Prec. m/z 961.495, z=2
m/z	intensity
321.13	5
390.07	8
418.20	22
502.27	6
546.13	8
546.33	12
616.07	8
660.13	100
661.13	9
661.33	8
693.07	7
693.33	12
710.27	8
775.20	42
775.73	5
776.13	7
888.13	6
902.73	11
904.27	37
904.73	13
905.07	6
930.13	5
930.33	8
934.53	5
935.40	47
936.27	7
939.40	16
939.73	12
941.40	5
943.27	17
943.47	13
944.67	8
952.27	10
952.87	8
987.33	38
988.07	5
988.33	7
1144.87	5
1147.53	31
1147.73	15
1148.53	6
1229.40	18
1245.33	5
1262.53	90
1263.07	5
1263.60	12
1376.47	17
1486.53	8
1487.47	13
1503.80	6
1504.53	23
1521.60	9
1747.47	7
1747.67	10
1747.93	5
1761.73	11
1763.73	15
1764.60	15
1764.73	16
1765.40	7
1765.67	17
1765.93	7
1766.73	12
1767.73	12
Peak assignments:
660.13: y6+
1262.53: b7+
935.40: b4+
775.20: y7+
987.33: y9+
1147.53: b6+
1504.53: y12+
418.20: b1+
1229.40: y10+
1376.47: y11+
1487.47: y12-NH3+
693.33: b3+
546.33: b2+
952.27: precursor-H2O++
1747.67: b12+
1521.60: b10+
661.13: y6+ isotope
390.07: a1+
1486.53: y12-H2O+
936.27: b4+ isotope
502.27: y4+
Match: [TMTpro]-IQFK[Glutaryl]PDDGTTPER
Probability: 90%
PTMs: a TMTpro tag on the N-terminus and glutarylation on K4
Calculated monoisotopic mass: 1920.9754 Da
Intensity explained: 56%
Protein match: Far upstream element-binding protein 1 (FUBP1, Q96AE4)
Location: 309-321
Order not fixed by the main ion series: P5-D6, G8-T9, P11-E12

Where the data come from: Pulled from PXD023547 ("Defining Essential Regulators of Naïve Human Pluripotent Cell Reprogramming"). The sample was sourced from Homo sapiens. The sample: material: pluripotent stem cell chromatin; extract: anti-PCGF3+5 chromatin immunoprecipitation (RIME). Cleavage enzyme: trypsin. Fragment spectra were generated by CID and measured on Orbitrap Fusion Lumos. MS2 resolution: low (0.5 m/z tolerance).